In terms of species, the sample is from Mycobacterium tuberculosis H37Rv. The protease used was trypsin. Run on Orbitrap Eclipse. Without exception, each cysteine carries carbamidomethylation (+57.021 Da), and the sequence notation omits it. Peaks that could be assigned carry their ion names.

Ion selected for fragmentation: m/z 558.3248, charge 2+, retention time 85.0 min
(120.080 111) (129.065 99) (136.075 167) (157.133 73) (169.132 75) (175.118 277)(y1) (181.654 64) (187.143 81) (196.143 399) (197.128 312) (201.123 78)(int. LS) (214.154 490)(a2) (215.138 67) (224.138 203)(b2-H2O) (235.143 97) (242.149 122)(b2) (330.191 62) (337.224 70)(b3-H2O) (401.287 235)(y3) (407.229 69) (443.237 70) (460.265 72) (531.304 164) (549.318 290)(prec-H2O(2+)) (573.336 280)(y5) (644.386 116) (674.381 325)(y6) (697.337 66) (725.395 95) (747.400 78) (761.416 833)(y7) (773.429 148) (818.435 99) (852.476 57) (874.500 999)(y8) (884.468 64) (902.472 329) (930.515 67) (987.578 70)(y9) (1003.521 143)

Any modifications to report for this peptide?
No, none.

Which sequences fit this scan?
QILSTGDLLR (99%)
Likely interfering peptide: LTEELAWVR (2+), giving b2 215.14, y3 460.27, y4 531.30, y5 644.39, y6 773.43, y7 902.47, y8 1003.52